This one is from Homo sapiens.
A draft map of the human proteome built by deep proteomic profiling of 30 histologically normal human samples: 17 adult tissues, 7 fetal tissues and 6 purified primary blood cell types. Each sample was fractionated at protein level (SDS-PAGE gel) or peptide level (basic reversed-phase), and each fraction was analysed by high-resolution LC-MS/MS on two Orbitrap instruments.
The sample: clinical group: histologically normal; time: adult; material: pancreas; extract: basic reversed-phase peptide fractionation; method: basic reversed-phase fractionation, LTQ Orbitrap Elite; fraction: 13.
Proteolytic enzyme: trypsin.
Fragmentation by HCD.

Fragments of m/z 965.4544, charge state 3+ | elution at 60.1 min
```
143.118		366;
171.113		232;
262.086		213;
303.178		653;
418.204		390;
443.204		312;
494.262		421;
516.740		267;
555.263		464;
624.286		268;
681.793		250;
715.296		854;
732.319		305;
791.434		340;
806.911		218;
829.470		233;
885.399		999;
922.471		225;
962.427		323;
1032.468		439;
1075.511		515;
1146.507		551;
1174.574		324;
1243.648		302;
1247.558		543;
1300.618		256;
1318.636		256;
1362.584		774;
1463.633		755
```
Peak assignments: 303.178 [y3+] | 418.204 [y4+] | 555.263 [y5+] | 715.296 [y6+] | 885.399 [y8+] | 443.204 [y8++] | 1032.468 [y9+] | 516.740 [y9++] | 1146.507 [y10+] | 1247.558 [y11+] | 624.286 [y11++] | 1362.584 [y12+] | 681.793 [y12++] | 1463.633 [y13+] | 732.319 [y13++] | 171.113 [b2+] | 962.427 [b9+] | 1075.511 [b10+] | 1174.574 [b11+] | 1318.636 [b13+] | 1300.618 [b13-H2O+] | 143.118 [a2+] | 262.086 [TC[+57.0215] internal]
Suggested sequence: GLTC[+57.0215]EGDKTIVGSITN[+0.9840]TNFGIC[+57.0215]HDAGR (confidence 98%)
PTMs: carbamidomethylation on C4, deamidation on N16 and carbamidomethylation on C22 | Chemical formula: C119H192N36O44S2 | Monoisotopic mass: 2893.3335 Da | Share of listed intensity explained: 86% | Bond coverage: 15 of 26 | Protein: Colipase (CLPS, P04118) | Location: 83-109 | Taxon: Homo sapiens | Precursor neutral mass: 2893.341 Da